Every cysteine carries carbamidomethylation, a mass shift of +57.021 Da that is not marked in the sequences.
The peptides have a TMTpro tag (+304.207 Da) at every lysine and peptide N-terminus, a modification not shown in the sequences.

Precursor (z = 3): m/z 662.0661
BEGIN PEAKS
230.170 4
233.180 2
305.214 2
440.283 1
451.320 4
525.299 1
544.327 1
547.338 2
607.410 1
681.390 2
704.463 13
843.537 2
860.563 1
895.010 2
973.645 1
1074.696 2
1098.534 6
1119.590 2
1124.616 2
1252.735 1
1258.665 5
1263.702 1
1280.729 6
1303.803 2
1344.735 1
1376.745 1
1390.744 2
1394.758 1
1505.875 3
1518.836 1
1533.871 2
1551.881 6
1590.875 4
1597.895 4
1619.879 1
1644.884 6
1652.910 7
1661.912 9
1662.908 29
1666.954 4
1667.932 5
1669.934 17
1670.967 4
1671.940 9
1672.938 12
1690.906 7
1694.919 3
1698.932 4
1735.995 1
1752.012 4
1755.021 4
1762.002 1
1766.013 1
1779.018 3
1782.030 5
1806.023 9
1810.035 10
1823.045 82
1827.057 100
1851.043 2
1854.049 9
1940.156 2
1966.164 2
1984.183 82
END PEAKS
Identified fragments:
451.320,y1 +K
607.410,y3 +GV
704.463,y4 +P
860.563,y5 +R
973.645,y6 +L
1074.696,y7 +T
1303.803,y9 +TQ
681.390,b4
1280.729,b9
1533.871,b12 +PGV
843.537,y5-NH3
1505.875,y11-H2O
1263.702,b9-NH3
1252.735,a9
1984.183,precursor
305.214,tag ion
Peptide: GVGYTQTLRPGVK
Est. probability: 90%
Modified residues: only the fixed ones
Theoretical neutral mass: 1983.1762 Da
Precursor error: +0.1 ppm
Intensity explained: 24%
Bond coverage: 7 of 12
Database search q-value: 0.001
Neutral mass: 1983.176 Da
Order taken from the database: G1-Y4, T5-Q6, G11-V12

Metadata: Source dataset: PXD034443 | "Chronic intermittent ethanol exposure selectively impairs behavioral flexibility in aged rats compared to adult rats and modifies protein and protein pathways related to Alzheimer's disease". Organism of origin: Rattus norvegicus. Recorded for this sample: material: hippocampus; time: aged (70 weeks old at start); tmt mix: ethanol gavage and water gavage rats; fraction: 3. For digestion, trypsin was used. What were the spectra measured on? Q Exactive HF.